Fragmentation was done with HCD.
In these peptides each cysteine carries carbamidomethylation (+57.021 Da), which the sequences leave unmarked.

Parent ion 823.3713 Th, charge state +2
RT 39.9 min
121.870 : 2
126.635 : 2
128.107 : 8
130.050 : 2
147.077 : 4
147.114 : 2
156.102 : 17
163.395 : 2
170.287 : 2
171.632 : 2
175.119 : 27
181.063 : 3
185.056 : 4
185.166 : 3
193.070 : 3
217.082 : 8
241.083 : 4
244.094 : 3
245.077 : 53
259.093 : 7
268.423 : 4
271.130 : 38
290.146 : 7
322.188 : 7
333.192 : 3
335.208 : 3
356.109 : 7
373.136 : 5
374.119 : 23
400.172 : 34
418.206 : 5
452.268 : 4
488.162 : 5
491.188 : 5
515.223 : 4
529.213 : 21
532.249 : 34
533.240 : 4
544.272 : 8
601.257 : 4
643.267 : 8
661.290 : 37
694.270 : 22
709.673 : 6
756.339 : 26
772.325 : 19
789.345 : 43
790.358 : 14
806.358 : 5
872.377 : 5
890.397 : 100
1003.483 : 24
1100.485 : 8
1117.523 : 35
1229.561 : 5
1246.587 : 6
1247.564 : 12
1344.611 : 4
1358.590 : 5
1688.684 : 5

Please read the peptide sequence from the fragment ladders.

Precursor (2+) at m/z 823.3713: neutral mass 1644.728 Da.

We read the y series from the C-terminus, starting from water plus a proton (19.018):
y1 175.119: +156.101 = R
y2 290.146: +115.027 = D
y3 418.206: +128.060 = Q
y4 532.249: +114.043 = N
y5 661.290: +129.041 = E
y6 789.345: +128.055 = Q
y7 890.397: +101.052 = T
y8 1003.483: +113.086 = L/I
y9 1117.523: +114.040 = N
What is left from the last y ion to MH+: 528.21 = a gap (residues unknown)

b series, read from the N-terminus, starting from a proton (1.007):
b1 156.102: +155.095 = L/I with the terminal +42.01
b2 271.130: +115.028 = D
b3 400.172: +129.042 = E
b4 529.213: +129.041 = E
b6 756.339: +227.126 = maybe A + R, or L/I + N, or Q + V; order not shown

Matched peptide: (ac)-LDEENLTQENQDR. Calculated mass: 1644.723 Da. The steps do not tell L from I, so the letters chosen there are not shown by the ladders.

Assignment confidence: 99%
What each peak is: y1 = 175.12, y2 = 290.15, y3 = 418.21, y4 = 532.25, y5 = 661.29, y6 = 789.35, y7 = 890.40, y8 = 1003.48, y9 = 1117.52, b1 = 156.10, b2 = 271.13, b3 = 400.17, b4 = 529.21, b6 = 756.34, y4-NH3 = 515.22, y6-NH3 = 772.33, y7-H2O = 872.38, y11-NH3 = 1358.59, a1 = 128.11, int(DE-CO) = 217.08, int(EE-H2O) = 241.08, int(EN) = 244.09, int(DE) = 245.08, int(EE) = 259.09, int(DEE-H2O) = 356.11, int(EEN) = 373.14, int(DEE) = 374.12, int(DEEN) = 488.16